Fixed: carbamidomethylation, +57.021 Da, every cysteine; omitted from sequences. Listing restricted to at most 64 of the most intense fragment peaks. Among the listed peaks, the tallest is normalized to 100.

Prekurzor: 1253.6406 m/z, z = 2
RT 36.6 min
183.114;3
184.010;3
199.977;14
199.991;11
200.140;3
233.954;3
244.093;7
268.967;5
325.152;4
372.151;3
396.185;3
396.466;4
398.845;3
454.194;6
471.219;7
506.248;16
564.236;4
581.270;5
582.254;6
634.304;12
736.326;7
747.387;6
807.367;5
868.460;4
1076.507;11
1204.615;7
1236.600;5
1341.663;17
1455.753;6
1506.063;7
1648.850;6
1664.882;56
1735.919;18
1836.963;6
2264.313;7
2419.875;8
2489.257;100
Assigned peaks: a2 at 200.140; int NE at 244.093; b3-NH3 at 325.152; int NEQ at 372.151; b4-NH3 at 454.194; b4 at 471.219; y4 at 506.248; b5-H2O at 581.270; b5-NH3 at 582.254; y5 at 634.304; y6 at 747.387; y15(2+) at 868.460; y9 at 1076.507; y10 at 1204.615; y11 at 1341.663; y14 at 1664.882; y15 at 1735.919; y16 at 1836.963
Possible sequences: {"QVNEQATAPLIHKDDVIQTEEK": "90%"}
Formula: C107H176N30O39
Calculated mass: 2505.2711 Da
Precursor mass error: -1.8 ppm
Intensity explained: 49%
Cleavages seen: 10 of 21
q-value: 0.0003
Order not shown by the fragments: Q1-E4, Q5-A6, P9-I11, D14-V16, T19-K22

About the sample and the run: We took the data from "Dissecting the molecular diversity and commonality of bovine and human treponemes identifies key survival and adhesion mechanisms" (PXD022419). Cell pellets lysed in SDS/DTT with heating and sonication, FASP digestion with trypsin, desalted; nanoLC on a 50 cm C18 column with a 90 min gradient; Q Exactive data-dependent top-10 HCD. Recorded for this sample: organism: Treponema phagedenis; material: cell pellet. The peptides come from proteins digested with trypsin. The spectra were recorded on Q Exactive.